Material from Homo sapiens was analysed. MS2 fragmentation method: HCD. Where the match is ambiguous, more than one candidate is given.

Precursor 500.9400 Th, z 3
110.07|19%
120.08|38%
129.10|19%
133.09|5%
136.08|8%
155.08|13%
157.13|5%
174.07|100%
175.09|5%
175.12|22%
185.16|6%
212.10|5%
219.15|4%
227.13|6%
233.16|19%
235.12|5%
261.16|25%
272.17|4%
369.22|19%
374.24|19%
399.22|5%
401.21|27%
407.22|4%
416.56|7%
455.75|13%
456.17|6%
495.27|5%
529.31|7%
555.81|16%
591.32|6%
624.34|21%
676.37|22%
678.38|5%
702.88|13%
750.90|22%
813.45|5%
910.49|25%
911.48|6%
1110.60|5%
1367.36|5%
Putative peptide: PGVHSLPHFKPER, near certain, 99%
Modifications: none
Calculated monoisotopic mass: 1499.7997 Da
Error: -1.0 ppm
Taxon: Homo sapiens
Order taken from the database: P1-G2, S5-L6, P11-E12
Annotation: 110.07: immonium H, 120.08: immonium F, 155.08: b2, 175.12: y1, 235.12: internal PH, 401.21: y3, 407.22: y6²⁺, 416.56: y10³⁺, 455.75: y7²⁺, 495.27: parent-NH3³⁺, 529.31: y4, 555.81: y9²⁺, 591.32: b6, 624.34: y10²⁺, 676.37: y5, 750.90: parent²⁺, 813.45: y6, 910.49: y7, 1110.60: y9